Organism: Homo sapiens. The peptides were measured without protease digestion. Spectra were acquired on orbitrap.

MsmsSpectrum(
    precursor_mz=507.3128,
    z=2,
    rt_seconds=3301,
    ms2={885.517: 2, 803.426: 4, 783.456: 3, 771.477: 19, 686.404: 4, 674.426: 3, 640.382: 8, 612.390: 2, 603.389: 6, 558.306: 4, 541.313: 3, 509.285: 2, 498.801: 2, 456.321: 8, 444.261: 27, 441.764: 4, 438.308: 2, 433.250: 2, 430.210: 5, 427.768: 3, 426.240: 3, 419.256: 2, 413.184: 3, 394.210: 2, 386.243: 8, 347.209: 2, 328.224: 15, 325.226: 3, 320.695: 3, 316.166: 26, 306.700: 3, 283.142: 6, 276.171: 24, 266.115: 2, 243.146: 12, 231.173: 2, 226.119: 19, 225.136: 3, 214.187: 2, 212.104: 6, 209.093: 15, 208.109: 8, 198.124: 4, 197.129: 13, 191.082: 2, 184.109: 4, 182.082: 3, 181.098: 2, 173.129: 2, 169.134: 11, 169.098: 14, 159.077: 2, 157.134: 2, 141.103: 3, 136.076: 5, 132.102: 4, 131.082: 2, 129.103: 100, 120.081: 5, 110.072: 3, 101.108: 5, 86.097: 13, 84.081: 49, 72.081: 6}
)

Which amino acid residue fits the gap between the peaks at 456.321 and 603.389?
They sit 147.068 apart, and that matches phenylalanine (F) (residue mass 147.068).

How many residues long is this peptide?
9 residues.

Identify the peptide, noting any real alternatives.
KNPAFKPVL - 99%

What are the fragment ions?
72.081  imm(V)
84.081  imm(K-NH3)
86.097  imm(L/I)
101.108  a1
120.081  imm(F)
132.102  y1
225.136  b2-H2O
226.119  b2-NH3
231.173  y2
243.146  b2
283.142  internal NPA
316.166  internal PAF
325.226  internal KPV
328.224  y3
347.209  internal AFK
386.243  y7++
394.210  b4-NH3
430.210  internal NPAF
433.250  b8-NH3++
438.308  y4-H2O
441.764  b8++
444.261  internal PAFK
456.321  y4
498.801  p-NH3++
541.313  internal PAFKP
558.306  b5
603.389  y5
640.382  internal PAFKPV
674.426  y6
686.404  b6
771.477  y7
783.456  b7
885.517  y8

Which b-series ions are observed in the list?
b2, b5, b6, b7 and b8.